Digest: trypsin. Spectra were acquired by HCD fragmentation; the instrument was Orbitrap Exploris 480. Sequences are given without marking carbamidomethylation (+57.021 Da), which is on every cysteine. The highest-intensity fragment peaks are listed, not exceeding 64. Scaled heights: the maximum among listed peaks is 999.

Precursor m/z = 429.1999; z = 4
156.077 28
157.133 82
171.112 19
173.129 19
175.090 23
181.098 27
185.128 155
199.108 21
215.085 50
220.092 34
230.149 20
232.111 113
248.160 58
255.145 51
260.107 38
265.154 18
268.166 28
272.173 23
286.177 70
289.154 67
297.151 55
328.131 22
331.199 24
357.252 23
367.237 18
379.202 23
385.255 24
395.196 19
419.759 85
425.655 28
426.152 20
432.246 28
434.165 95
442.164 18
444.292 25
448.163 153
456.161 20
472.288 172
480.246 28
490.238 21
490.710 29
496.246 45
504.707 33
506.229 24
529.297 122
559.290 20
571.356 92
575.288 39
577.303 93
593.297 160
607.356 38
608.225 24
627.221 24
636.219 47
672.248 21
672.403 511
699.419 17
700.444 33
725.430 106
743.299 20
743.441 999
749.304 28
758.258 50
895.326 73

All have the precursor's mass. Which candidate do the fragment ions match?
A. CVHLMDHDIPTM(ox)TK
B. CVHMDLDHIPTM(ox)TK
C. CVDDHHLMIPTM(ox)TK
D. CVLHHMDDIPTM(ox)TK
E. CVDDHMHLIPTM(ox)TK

CVDDHMHLIPTM(ox)TK, option E.

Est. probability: 0.99
Fragment ions: y_2+ +TK 248.160; y_3+ +M(ox) 395.196; y_4+ +T 496.246; y_5+ +P 593.297; y_5++ 297.151; b_2+ +CV 260.107; b_5+ +DDH 627.221; b_6+ +M 758.258; b_7+ +H 895.326; b_7++ 448.163; b_8++ +L 504.707; y_2-H2O+ 230.149; y_3-CH4SO+ 331.199; y_4-CH4SO+ 432.246; y_5-CH4SO+ 529.297; y_5-H2O+ 575.288; y_5-CH4SO++ 265.154; a_2+ 232.111